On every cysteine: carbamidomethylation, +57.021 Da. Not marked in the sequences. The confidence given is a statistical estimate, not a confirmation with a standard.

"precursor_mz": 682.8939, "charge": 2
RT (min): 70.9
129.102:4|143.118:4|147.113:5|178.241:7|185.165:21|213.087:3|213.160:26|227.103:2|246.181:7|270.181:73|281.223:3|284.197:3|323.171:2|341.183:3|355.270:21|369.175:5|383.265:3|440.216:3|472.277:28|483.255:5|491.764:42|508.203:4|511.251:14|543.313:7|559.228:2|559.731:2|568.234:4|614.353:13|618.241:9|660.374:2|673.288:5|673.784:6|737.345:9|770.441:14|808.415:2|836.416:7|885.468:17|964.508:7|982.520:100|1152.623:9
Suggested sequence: VLGLPDGVAAPEVK
Confidence: very high, 99%
Modifications: none | Calculated mass: 1363.7711 Da | Matched intensity: 86% | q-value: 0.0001 | Neutral mass: 1363.773 Da | Order taken from the database: V1-L2, G7-V8, P11-E12
Assignments:
y(1)-H2O: 129.102
y(1): 147.113
a(2): 185.165
internal PD: 213.087
b(2): 213.160
internal PE: 227.103
y(2): 246.181
b(3): 270.181
internal LGL: 284.197
a(4): 355.270
internal PDGV: 369.175
b(4): 383.265
internal PDGVA: 440.216
y(4): 472.277
y(10)-NH3^2: 483.255
y(10)^2: 491.764
internal PDGVAA: 511.251
y(5): 543.313
y(6): 614.353
y(8): 770.441
y(9): 885.468
y(10)-H2O: 964.508
y(10): 982.520
y(12): 1152.623

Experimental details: The sample was taken from Moorella thermoacetica ATCC 39073. The sample: strain: ATCC 39073. Proteolysis was carried out with trypsin. Measured on Orbitrap Fusion Lumos (HCD).